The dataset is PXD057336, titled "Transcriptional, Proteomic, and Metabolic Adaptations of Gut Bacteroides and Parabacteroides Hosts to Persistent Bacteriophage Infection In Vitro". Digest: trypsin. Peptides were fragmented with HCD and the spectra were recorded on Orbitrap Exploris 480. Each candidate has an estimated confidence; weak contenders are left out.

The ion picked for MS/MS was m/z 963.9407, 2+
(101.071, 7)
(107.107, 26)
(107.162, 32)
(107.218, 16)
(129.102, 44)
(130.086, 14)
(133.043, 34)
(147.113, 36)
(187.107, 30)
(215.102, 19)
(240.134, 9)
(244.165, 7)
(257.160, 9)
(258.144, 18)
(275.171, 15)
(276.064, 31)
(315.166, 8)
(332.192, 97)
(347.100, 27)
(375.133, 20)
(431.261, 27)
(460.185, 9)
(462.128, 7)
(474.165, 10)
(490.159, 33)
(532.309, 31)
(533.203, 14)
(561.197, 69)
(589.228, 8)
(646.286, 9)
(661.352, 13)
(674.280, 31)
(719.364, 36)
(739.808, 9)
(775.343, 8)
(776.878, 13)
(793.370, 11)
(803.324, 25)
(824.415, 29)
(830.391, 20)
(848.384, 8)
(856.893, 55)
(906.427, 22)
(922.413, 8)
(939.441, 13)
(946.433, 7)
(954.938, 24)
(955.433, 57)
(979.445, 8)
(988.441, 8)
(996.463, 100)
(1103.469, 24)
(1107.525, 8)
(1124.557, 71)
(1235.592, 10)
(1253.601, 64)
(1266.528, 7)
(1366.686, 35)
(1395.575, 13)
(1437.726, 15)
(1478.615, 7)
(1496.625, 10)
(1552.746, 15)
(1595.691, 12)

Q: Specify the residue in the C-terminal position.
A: Lysine, i.e. K.

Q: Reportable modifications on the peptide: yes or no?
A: Affirmative: carbamidomethylation on C3.

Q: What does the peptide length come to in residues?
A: Number of residues: 17.

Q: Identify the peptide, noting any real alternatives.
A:
1. DVC[+57.0215]DALEKGDYETVGQK (near certain, 99%)

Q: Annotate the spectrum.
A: 147.113 is y1 | 275.171 is y2 | 332.192 is y3 | 431.261 is y4 | 532.309 is y5 | 661.352 is y6 | 824.415 is y7 | 939.441 is y8 | 996.463 is y9 | 1124.557 is y10 | 1253.601 is y11 | 1366.686 is y12 | 1437.726 is y13 | 719.364 is y13^2+ | 1552.746 is y14 | 776.878 is y14^2+ | 856.893 is y15^2+ | 906.427 is y16^2+ | 215.102 is b2 | 375.133 is b3 | 490.159 is b4 | 561.197 is b5 | 674.280 is b6 | 803.324 is b7 | 988.441 is b9 | 1103.469 is b10 | 1266.528 is b11 | 1395.575 is b12 | 1496.625 is b13 | 1595.691 is b14 | 129.102 is y1-H2O | 130.086 is y1-NH3 | 257.160 is y2-H2O | 258.144 is y2-NH3 | 315.166 is y3-NH3 | 922.413 is y8-NH3 | 979.445 is y9-NH3 | 1107.525 is y10-NH3 | 1235.592 is y11-H2O | 848.384 is y15-NH3^2+ | 1478.615 is b13-H2O | 739.808 is b13-H2O^2+ | 187.107 is a2 | 533.203 is a5 | 646.286 is a6 | 954.938 is parent-H2O^2+ | 955.433 is parent-NH3^2+ | 276.064 is internal C[+57.0215]D | 347.100 is internal C[+57.0215]DA | 460.185 is internal C[+57.0215]DAL | 101.071 is Q immonium | 133.043 is C(cam) immonium

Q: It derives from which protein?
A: Galactokinase (HMPREF2531_00771, A0A139LS34, Bacteroides intestinalis), residues 280 to 296; the same sequence is also encoded elsewhere (other genes: 1).